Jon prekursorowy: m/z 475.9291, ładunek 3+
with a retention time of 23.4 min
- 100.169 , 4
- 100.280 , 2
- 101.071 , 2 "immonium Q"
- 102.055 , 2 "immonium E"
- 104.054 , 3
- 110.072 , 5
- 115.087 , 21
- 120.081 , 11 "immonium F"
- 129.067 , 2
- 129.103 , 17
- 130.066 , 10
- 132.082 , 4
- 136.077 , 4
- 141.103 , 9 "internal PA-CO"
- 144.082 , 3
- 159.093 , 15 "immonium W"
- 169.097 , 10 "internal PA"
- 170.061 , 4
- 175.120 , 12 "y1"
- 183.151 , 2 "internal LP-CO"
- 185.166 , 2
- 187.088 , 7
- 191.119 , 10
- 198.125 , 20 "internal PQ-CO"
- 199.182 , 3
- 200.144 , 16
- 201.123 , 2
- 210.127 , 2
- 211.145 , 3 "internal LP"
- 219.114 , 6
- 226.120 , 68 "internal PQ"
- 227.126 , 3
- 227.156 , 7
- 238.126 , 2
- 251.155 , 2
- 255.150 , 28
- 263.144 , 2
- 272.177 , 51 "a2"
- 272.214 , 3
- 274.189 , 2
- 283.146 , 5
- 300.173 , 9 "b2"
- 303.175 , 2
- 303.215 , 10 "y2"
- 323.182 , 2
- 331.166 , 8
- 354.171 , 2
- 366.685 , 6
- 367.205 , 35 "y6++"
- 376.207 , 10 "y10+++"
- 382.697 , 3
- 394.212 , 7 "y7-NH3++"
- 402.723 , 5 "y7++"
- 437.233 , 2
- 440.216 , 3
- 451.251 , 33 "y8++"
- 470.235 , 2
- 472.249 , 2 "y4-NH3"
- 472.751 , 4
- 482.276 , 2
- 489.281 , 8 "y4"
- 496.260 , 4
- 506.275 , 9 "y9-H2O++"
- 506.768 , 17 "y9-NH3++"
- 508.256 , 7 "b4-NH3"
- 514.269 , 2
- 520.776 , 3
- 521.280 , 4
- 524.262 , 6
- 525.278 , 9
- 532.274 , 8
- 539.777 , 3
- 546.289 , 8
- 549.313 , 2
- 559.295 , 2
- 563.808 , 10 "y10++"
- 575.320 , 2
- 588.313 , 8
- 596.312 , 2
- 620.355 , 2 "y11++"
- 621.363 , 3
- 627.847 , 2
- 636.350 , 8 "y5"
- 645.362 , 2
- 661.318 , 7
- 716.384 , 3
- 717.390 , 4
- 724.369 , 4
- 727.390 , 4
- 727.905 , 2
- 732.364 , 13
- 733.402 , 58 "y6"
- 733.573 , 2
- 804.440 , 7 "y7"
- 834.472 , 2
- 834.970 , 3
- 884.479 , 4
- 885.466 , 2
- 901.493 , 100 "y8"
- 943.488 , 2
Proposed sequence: WLPQPAPFGEKR
Reliability: confident
Modified residues: none | Formula: C68H100N18O16 | Monoisotopic mass: 1424.7565 Da | Precursor mass error: +6.3 ppm | Explained intensity: 62% | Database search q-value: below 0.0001 | Source protein: CRISPR-associated protein, Cmr3 (DEACI_0432, A0A8S0Y4A1) | Residues: 239-250 | Measured neutral mass: 1424.765 Da | Residues whose order the peaks leave open: P3-Q4, G9-E10

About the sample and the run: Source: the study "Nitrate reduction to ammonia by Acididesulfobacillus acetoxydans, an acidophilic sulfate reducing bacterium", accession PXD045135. Source species: Acididesulfobacillus acetoxydans. Sample details: strain: DSM 29876; material: cells; medium: anoxic basal medium with glycerol and yeast extract; time: mid-exponential phase; treatment: sulfate as electron acceptor (20 mM sulfate). Enzyme: trypsin. Note that the data were acquired on Orbitrap Exploris 480 with HCD fragmentation.